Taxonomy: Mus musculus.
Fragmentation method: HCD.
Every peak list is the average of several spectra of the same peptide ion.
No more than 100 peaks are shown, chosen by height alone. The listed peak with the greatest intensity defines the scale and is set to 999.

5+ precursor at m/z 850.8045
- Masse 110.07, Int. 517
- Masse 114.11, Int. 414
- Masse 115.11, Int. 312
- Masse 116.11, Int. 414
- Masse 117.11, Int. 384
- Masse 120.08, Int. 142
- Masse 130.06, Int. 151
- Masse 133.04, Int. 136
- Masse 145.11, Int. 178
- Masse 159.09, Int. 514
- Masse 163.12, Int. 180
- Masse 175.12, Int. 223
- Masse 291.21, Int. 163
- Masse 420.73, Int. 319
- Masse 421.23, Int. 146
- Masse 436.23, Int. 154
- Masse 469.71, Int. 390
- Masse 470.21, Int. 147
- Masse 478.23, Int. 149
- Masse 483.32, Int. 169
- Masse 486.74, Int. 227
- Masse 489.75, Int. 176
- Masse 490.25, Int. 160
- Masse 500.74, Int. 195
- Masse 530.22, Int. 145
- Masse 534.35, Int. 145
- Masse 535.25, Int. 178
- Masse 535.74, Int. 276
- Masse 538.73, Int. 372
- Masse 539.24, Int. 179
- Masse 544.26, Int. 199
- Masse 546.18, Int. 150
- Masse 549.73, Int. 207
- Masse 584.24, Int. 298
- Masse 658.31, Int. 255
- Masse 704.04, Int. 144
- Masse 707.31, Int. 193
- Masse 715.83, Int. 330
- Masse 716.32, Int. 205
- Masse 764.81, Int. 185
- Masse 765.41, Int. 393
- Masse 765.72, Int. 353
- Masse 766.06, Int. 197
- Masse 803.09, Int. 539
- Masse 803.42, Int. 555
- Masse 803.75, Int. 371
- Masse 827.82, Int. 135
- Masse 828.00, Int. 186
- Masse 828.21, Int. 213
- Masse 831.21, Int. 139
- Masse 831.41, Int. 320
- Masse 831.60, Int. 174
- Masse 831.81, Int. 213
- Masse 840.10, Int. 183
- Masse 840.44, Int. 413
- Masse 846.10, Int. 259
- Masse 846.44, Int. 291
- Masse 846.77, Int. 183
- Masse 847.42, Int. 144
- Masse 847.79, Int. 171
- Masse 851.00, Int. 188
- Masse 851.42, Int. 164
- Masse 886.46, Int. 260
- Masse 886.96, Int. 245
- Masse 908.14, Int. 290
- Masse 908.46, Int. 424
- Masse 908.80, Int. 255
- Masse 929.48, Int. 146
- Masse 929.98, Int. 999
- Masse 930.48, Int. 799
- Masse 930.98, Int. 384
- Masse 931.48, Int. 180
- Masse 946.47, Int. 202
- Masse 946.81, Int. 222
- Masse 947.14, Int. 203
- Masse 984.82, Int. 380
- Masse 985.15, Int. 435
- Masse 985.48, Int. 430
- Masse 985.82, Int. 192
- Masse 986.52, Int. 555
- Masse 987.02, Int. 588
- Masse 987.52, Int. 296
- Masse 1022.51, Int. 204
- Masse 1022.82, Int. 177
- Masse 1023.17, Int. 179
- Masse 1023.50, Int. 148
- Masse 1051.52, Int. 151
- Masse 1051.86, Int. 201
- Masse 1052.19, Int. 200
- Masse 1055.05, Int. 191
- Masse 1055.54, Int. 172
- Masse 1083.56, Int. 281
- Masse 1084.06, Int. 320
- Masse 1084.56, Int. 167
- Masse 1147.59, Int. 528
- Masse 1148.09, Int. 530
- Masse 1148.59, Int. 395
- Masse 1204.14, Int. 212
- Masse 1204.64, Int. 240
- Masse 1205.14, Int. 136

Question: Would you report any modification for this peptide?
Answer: Yes, as follows: an iTRAQ 4-plex tag on the N-terminus, phosphorylation on S3, carbamidomethylation on C7, an iTRAQ 4-plex tag on K28 and an iTRAQ 4-plex tag on K32.

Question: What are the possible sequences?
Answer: (+144.10)-RLS(+79.97)ENNC(+57.02)SLDDWEIGAGHLSSSAFNSEK(+144.10)NESK(+144.10)R
Certainty: very high

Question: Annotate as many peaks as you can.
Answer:
175.12	y_1
534.35	y_3
886.46	y_13 2+
929.98	y_14 2+
986.52	y_15 2+
1055.05	y_16 2+
1083.56	y_17 2+
1147.59	y_19 2+
1204.14	y_20 2+
803.09	y_20 3+
846.10	y_21 3+
908.14	y_22 3+
946.47	y_23 3+
984.82	y_24 3+
1022.51	y_25 3+
1051.52	y_26 3+
469.71	b_6 2+
549.73	b_7 2+
707.31	b_10 2+
764.81	b_11 2+
483.32	b_3-H3PO4
840.44	b_6-H3PO4
420.73	b_6-H3PO4 2+
500.74	b_7-H3PO4 2+
544.26	b_8-H3PO4 2+
584.24	b_8-H2O 2+
658.31	b_10-H3PO4 2+
715.83	b_11-H3PO4 2+
831.21	parent-H3PO4 5+
530.22	int LDDW
546.18	int DDWE
110.07	H immonium
120.08	F immonium
133.04	C(cam) immonium
159.09	W immonium
145.11	intact tag
114.11	tag reporter
115.11	tag reporter
116.11	tag reporter
117.11	tag reporter
421.23	b_6-H3PO4 2+ iso1
470.21	b_6 2+ iso1
716.32	b_11-H3PO4 2+ iso1
803.42	y_20 3+ iso1
803.75	y_20 3+ iso2
831.41	parent-H3PO4 5+ iso1
831.60	parent-H3PO4 5+ iso2
831.81	parent-H3PO4 5+ iso3
846.44	y_21 3+ iso1
846.77	y_21 3+ iso2
886.96	y_13 2+ iso1
908.46	y_22 3+ iso1
908.80	y_22 3+ iso2
930.48	y_14 2+ iso1
930.98	y_14 2+ iso2
931.48	y_14 2+ iso3
946.81	y_23 3+ iso1
947.14	y_23 3+ iso2
985.15	y_24 3+ iso1
985.48	y_24 3+ iso2
985.82	y_24 3+ iso3
987.02	y_15 2+ iso1
987.52	y_15 2+ iso2
1051.86	y_26 3+ iso1
1052.19	y_26 3+ iso2
1055.54	y_16 2+ iso1
1084.06	y_17 2+ iso1
1084.56	y_17 2+ iso2
1148.09	y_19 2+ iso1
1148.59	y_19 2+ iso2
1204.64	y_20 2+ iso1
1205.14	y_20 2+ iso2